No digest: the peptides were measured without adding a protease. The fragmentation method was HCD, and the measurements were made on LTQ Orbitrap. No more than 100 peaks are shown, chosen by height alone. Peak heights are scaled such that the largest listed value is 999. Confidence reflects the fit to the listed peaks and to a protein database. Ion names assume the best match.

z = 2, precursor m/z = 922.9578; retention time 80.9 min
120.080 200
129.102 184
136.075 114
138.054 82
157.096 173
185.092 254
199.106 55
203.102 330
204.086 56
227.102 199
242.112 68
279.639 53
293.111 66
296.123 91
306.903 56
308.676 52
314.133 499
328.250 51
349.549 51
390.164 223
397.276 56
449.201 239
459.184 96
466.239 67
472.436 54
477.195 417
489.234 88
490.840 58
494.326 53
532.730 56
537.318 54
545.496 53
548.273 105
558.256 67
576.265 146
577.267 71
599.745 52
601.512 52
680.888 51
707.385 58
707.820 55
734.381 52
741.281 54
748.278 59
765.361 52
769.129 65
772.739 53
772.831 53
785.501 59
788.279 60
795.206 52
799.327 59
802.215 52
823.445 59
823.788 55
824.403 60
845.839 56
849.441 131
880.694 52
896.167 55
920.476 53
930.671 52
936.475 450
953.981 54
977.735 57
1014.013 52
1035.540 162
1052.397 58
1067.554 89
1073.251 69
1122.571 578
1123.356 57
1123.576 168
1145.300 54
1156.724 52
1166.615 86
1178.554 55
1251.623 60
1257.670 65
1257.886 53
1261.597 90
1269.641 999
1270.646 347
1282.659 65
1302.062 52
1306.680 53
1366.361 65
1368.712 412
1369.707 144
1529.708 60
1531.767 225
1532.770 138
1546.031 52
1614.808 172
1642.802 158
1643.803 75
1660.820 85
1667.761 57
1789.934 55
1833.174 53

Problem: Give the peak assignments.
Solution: 203.10 y2 +PS, 849.44 y7, 936.48 y8 +S, 1035.54 y9 +V, 1122.57 y10 +S, 1269.64 y11 +F, 1368.71 y12 +V, 1531.77 y13 +Y, 1660.82 y14 +E, 185.09 b2 +SP, 314.13 b3 +E, 477.20 b4 +Y, 576.27 b5 +V, 1529.71 b13, 765.36 b13++, 1642.80 b14 +L, 1251.62 y11-H2O, 296.12 b3-H2O, 459.18 b4-H2O, 558.26 b5-H2O, 157.10 a2, 449.20 a4, 548.27 a5, 1614.81 a14, 199.11 internal PE-CO, 227.10 internal PE, 293.11 internal EY, 390.16 internal PEY, 489.23 internal PEYV, 120.08 imm(F), 136.08 imm(Y), 577.27 b5 13C, 1123.58 y10 13C, 1270.65 y11 13C, 1369.71 y12 13C, 1532.77 y13 13C, 1643.80 b14 13C

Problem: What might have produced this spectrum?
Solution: SPEYVFSVSTFRELPS (0.99)

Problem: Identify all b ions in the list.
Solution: b2, b3, b4, b5, b13 and b14.

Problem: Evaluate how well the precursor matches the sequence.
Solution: The calculated m/z is 922.9569, so the error is +1.0 ppm.